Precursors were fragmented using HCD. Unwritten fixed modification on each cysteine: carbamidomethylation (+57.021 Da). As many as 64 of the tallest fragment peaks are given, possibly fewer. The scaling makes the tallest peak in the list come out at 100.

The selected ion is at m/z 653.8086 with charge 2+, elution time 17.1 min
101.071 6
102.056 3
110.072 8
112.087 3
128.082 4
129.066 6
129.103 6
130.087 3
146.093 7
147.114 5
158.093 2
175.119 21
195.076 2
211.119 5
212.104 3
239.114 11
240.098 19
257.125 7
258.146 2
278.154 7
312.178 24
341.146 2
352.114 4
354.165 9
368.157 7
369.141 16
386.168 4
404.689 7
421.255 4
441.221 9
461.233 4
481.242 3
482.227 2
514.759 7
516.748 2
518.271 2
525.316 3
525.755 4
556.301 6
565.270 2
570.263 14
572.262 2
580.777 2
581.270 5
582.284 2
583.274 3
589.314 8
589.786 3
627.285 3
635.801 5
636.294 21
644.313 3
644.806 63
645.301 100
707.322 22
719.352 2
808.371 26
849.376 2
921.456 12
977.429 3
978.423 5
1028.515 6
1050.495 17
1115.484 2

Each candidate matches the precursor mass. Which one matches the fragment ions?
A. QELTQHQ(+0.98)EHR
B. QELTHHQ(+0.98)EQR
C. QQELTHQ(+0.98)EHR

Choose C, QQELTHQ(+0.98)EHR.

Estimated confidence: very strong
Explained peaks: 175.119: y1, 312.178: y2, 441.221: y3, 570.263: y4, 707.322: y5, 354.165: y5²⁺, 808.371: y6, 404.689: y6²⁺, 921.456: y7, 461.233: y7²⁺, 1050.495: y8, 525.755: y8²⁺, 589.786: y9²⁺, 257.125: b2, 386.168: b3, 158.093: y1-NH3, 516.748: y8-H2O²⁺, 580.777: y9-H2O²⁺, 581.270: y9-NH3²⁺, 239.114: b2-H2O, 240.098: b2-NH3, 368.157: b3-H2O, 369.141: b3-NH3, 481.242: b4-H2O, 482.227: b4-NH3, 582.284: b5-H2O, 583.274: b5-NH3, 719.352: b6-H2O, 849.376: b7-NH3, 977.429: b8-H2O, 978.423: b8-NH3, 1115.484: b9-NH3, 101.071: a1, 644.806: precursor-H2O²⁺, 645.301: precursor-NH3²⁺, 102.056: immonium E, 110.072: immonium H, 112.087: immonium R-NH3